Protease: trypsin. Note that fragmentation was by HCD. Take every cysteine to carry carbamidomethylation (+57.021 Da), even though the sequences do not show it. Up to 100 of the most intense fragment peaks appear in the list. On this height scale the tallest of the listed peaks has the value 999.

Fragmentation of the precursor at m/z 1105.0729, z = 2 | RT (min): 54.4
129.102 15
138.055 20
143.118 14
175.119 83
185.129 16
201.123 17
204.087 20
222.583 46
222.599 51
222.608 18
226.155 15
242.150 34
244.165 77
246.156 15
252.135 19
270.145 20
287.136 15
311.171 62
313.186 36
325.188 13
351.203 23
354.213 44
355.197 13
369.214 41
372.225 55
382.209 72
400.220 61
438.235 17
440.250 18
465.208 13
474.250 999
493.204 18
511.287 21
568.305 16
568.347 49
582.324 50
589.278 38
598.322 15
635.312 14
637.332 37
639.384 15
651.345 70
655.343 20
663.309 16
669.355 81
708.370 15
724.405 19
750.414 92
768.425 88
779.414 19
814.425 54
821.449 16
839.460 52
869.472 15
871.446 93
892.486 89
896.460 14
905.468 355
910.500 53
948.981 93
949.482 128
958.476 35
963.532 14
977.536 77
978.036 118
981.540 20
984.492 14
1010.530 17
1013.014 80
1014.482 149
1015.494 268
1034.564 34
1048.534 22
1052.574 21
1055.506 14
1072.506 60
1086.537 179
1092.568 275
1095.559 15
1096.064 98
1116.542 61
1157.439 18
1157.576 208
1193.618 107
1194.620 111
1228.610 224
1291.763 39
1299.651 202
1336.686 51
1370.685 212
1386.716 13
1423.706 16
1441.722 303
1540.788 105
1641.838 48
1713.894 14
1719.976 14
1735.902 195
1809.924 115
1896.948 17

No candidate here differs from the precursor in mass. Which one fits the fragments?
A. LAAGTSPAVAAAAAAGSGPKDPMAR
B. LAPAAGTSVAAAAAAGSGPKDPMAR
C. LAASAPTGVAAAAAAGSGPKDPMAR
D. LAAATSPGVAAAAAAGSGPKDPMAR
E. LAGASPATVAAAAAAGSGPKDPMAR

The answer is E. b and y ions that find a matching peak: 29 for A, 26 for B, 26 for C, 25 for D and 35 for E.

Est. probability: 99%
Ion assignments:
y1+ +R 175.119
y2+ +A 246.156
y4+ +PM 474.250
y5+ +D 589.278
y7+ +PK 814.425
y8+ +G 871.446
y9+ +S 958.476
y10+ +G 1015.494
y11+ +A 1086.537
y12+ +A 1157.576
y13+ +A 1228.610
y14+ +A 1299.651
y15+ +A 1370.685
y16+ +A 1441.722
y17+ +V 1540.788
y18+ +T 1641.838
y20+ +PA 1809.924
y20++ 905.468
y21+ +S 1896.948
y21++ 948.981
y22++ +A 984.492
y23++ +G 1013.014
y24++ +A 1048.534
b2+ +LA 185.129
b3+ +G 242.150
b4+ +A 313.186
b5+ +S 400.220
b7+ +PA 568.305
b8+ +T 669.355
b9+ +V 768.425
b10+ +A 839.460
b11+ +A 910.500
b12+ +A 981.540
b13+ +A 1052.574
b21+ 1735.902
y16-H2O+ 1423.706
y20-H2O++ 896.460
b5-H2O+ 382.209
b8-H2O+ 651.345
b9-H2O+ 750.414
b10-H2O+ 821.449
b11-H2O+ 892.486
b12-H2O+ 963.532
b13-H2O+ 1034.564
a5+ 372.225
precursor-H2O++ 1096.064
int TV 201.123
int PK 226.155
int PAT-H2O 252.135
int PAT 270.145
int AGAS 287.136
int PATV 369.214
int PKDP 438.235
int PATVA 440.250
int PATVAA 511.287
y21++ isotope 949.482